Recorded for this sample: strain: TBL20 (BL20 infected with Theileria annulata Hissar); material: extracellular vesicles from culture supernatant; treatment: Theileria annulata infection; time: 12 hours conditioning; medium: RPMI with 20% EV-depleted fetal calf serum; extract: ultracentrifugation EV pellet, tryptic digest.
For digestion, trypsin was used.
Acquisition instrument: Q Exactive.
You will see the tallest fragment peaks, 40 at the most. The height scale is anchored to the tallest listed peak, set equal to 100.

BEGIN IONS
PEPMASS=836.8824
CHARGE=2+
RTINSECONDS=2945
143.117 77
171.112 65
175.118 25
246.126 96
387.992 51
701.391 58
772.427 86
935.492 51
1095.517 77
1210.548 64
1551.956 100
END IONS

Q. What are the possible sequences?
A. AVEYDC[Carbamidomethyl]YAEQVVAR (0.99)

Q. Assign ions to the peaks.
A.
143.117	a2
171.112	b2
175.118	y1
701.391	y6
772.427	y7
935.492	y8
1095.517	y9
1210.548	y10

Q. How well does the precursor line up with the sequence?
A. The error is -3.6 ppm relative to the theoretical m/z of 836.8854.